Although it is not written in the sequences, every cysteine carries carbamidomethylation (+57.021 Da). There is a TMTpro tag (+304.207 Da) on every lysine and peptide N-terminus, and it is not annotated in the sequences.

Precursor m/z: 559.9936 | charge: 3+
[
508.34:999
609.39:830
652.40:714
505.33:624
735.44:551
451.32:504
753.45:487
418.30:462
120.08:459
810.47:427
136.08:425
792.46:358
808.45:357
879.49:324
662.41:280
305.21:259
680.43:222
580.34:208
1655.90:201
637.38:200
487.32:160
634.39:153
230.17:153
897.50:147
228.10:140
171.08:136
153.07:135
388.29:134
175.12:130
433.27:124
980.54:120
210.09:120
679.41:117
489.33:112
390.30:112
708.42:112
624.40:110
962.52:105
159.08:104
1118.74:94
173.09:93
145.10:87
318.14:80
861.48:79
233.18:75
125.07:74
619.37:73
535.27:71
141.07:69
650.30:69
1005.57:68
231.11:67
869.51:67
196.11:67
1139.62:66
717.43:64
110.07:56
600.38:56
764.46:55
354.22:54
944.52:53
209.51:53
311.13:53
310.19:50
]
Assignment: ISFTGSTATGK
ID confidence: confident
Modified residues: only the fixed ones
Elemental formula: C62[13C]14H126N14[15N]4O23
Monoisotopic mass: 1676.9594 Da
Intensity explained: 67%
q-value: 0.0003
Fragment annotation: imm F 120.08 | internal TG-H2O 141.07 | internal TA-CO 145.10 | internal TG 159.08 | internal TA 173.09 | whole tag 305.21 | a1 390.30 | b1 418.30 | y1 451.32 | b2-H2O 487.32 | b2 505.33 | y2 508.34 | y3 609.39 | a3 624.40 | b3-H2O 634.39 | b3 652.40 | y4-H2O 662.41 | y4 680.43 | b4-H2O 735.44 | b4 753.45 | b5-H2O 792.46 | b5 810.47 | a6 869.51 | b6-H2O 879.49 | b6 897.50 | b7-H2O 980.54

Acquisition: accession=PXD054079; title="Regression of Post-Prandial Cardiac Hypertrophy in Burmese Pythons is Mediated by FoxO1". The origin of the sample is Python bivittatus. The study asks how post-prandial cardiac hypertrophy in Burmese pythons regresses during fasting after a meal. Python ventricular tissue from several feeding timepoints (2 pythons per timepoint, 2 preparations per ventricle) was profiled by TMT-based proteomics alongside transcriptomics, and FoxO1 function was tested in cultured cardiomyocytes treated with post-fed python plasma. Experimental condition: material: heart ventricle tissue; mixed: pooled feeding timepoints (TMT multiplex). The protease used was trypsin. Acquisition was done on Q Exactive HF-X. The peak lists were processed by MaxQuant, which moves fragments of known charge to their 1+ m/z.